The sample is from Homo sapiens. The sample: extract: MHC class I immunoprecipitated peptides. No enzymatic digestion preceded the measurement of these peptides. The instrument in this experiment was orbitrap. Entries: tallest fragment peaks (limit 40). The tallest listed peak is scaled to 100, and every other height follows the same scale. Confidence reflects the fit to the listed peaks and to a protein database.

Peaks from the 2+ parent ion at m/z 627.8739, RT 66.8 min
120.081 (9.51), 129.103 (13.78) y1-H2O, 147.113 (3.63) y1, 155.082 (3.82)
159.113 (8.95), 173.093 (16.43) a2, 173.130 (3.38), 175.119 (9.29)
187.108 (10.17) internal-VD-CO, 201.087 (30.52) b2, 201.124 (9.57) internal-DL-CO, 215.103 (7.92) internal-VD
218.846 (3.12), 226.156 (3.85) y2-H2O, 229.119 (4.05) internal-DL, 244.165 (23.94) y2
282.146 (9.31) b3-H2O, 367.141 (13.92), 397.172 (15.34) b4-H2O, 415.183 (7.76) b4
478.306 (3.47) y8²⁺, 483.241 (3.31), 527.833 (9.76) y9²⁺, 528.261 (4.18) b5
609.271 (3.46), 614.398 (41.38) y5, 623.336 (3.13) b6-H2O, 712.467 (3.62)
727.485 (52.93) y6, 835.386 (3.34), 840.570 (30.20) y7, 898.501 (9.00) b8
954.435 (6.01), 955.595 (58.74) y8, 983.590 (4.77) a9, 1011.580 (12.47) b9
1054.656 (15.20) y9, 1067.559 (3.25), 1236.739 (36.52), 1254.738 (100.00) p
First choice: EAVDLITRLPK - 99%
Chemical formula: C56H99N15O17
Monoisotopic mass: 1253.7343 Da
Share of listed intensity explained: 82%
Backbone bonds with an ion: 8 of 10
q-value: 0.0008
Source protein: Large ribosomal subunit protein bL27m (MRPL27, Q9P0M9)
Position in protein: 112-122